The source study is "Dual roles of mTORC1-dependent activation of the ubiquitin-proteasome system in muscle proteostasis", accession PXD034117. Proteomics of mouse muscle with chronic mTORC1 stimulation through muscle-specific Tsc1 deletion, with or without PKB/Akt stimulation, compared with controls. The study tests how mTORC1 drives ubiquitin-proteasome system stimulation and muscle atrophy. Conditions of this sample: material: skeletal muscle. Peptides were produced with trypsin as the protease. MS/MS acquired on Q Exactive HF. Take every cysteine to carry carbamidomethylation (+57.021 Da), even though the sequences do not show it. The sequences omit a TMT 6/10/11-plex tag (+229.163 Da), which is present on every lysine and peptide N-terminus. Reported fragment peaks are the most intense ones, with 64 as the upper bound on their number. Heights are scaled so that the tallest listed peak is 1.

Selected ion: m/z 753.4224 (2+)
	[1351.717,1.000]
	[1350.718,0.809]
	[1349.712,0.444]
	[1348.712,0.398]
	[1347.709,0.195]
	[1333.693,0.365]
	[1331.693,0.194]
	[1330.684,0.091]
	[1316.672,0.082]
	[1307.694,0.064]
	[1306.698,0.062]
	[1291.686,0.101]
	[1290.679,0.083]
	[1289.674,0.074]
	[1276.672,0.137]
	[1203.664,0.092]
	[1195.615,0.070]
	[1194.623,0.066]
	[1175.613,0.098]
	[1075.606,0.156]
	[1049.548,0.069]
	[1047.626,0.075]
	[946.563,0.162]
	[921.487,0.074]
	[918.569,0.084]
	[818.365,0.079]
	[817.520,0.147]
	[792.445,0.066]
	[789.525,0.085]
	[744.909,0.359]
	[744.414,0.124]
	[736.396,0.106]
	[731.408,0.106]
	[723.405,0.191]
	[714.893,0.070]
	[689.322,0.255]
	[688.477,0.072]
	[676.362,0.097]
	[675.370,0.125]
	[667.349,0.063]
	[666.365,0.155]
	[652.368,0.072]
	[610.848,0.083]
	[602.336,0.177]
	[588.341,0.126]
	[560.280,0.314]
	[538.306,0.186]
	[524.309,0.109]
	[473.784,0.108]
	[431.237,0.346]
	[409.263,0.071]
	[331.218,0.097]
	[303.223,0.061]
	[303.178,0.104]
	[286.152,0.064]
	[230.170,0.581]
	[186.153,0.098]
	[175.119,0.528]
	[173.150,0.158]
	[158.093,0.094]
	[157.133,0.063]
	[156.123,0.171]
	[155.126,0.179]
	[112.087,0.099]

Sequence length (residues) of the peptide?
Its length is 8 residues.

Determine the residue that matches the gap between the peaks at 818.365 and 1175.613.
For a gap of 357.248, the match is lysine (K) with a TMT 6/10/11-plex tag, with residue mass 357.258.

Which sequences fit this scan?
TKEEEQQR (99%)

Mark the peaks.
112.087 is R-17 immonium, 158.093 is y1-17, 175.119 is y1, 230.170 is whole tag, 286.152 is y2-17, 303.178 is y2, 303.223 is a1, 331.218 is b1, 431.237 is y3, 473.784 is b4^2, 538.306 is b5^2, 560.280 is y4, 602.336 is b6^2, 666.365 is b7^2, 688.477 is b2, 689.322 is y5, 744.414 is prec-18^2, 744.909 is prec-17^2, 789.525 is a3, 817.520 is b3, 818.365 is y6, 918.569 is a4, 946.563 is b4, 1075.606 is b5, 1175.613 is y7, 1203.664 is b6

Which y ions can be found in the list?
y1, y2, y3, y4, y5, y6 and y7.

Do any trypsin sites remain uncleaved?
Count: 1. Location: after K2.

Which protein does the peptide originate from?
Myosin-4 (Myh4, Q5SX39), residues 1265 to 1272; it is shared, with other genes numbering 1.